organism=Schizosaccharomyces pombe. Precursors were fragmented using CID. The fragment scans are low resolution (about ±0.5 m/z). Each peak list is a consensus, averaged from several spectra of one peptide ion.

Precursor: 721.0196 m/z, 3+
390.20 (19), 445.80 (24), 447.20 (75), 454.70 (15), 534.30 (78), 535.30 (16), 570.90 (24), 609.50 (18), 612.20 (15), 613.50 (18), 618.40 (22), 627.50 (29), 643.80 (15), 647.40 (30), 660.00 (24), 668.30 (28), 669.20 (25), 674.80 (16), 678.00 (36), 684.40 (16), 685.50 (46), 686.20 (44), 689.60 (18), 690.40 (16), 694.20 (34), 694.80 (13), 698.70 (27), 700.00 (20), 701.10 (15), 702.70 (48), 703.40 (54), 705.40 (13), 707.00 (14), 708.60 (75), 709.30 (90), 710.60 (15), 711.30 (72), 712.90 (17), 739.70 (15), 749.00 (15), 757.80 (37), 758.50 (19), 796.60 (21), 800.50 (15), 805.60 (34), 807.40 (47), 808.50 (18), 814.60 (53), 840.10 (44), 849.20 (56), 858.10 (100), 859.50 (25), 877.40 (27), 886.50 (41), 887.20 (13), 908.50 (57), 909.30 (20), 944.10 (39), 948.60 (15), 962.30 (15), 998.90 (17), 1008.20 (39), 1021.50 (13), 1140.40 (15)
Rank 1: TIHSLDIGSTDITC(+57.02)ISGDQK, almost certain
Modified residues: carbamidomethylation on C14 | Chemical formula: C89H149N25O35S | Source protein: Protein sds23/moc1 (sds23, Q09826) | Location: 207-226 | Taxon: Schizosaccharomyces pombe | Order not shown by the fragments: T1-L5, D6-D11
Peak labels: {"y3": 390.20, "y4": 447.20, "y5": 534.30, "y6": 647.40, "y7": 807.40, "y8": 908.50, "y9": 1021.50, "y15++": 805.60, "b11++": 570.90, "b12++": 627.50, "b13++": 678.00, "b14++": 757.80, "b15++": 814.60, "b16++": 858.10, "b17++": 886.50, "b18++": 944.10, "b19++": 1008.20, "b12-H2O++": 618.40, "b14-H2O++": 749.00, "y5 M+1": 535.30, "y7 M+1": 808.50}